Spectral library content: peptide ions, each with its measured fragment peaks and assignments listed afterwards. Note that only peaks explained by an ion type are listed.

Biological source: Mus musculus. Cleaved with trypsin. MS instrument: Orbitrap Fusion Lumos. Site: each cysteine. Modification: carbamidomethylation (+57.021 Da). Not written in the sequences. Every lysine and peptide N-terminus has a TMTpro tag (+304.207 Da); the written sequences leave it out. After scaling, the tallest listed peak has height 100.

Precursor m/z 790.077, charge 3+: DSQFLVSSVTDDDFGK
pk 120.080 35 (F immonium)
pk 159.112 3 (VS-CO internal)
pk 169.096 3 (VS-H2O internal)
pk 187.107 2 (VS internal)
pk 201.122 2 (VT internal)
pk 217.081 5 (TD internal)
pk 305.213 15 (tag ion)
pk 332.108 2 (TDD internal)
pk 420.240 12 (b1)
pk 447.135 3 (TDDD internal)
pk 451.319 25 (y1)
pk 507.272 7 (b2)
pk 508.340 40 (y2)
pk 607.336 7 (a3)
pk 617.321 4 (b3-H2O)
pk 635.331 67 (b3)
pk 655.408 18 (y3)
pk 754.404 15 (a4)
pk 770.437 7 (y4)
pk 782.399 100 (b4)
pk 867.488 6 (a5)
pk 885.463 6 (y5)
pk 895.482 60 (b5)
pk 966.556 2 (a6)
pk 994.549 12 (b6)
pk 1000.489 8 (y6)
pk 1101.535 11 (y7)
pk 1150.604 6 (b8-H2O)
Estimated probability: 99%

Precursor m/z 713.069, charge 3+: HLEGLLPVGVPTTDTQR
pk 110.071 6 (H immonium)
pk 169.133 14 (PV-CO internal)
pk 175.118 10 (y1)
pk 183.149 3 (LP-CO internal)
pk 197.128 8 (PV internal)
pk 199.107 2 (PT internal)
pk 211.144 3 (LP internal)
pk 221.640 5 (b1^2)
pk 254.147 26 (PVG internal)
pk 278.182 7 (b2^2)
pk 300.155 4 (LEG internal)
pk 305.214 9 (tag ion)
pk 353.217 4 (PVGV internal)
pk 404.224 15 (y3)
pk 414.278 7 (a1)
pk 415.181 3 (PTTD internal)
pk 442.272 36 (b1)
pk 484.297 4 (b6^2)
pk 519.252 3 (y4)
pk 555.356 9 (b2)
pk 620.299 4 (y5)
pk 684.399 24 (b3)
pk 721.346 6 (y6)
pk 741.420 100 (b4)
pk 800.388 3 (y7-H2O)
pk 801.373 5 (y7-NH3)
pk 818.398 58 (y7)
pk 826.509 30 (a5)
pk 854.503 37 (b5)
pk 917.465 4 (y8)
pk 939.594 3 (a6)
pk 967.587 13 (b6)
pk 974.489 22 (y9)
pk 1073.555 4 (y10)
pk 1152.598 3 (y11-H2O)
pk 1170.608 45 (y11)
Estimated probability: 99%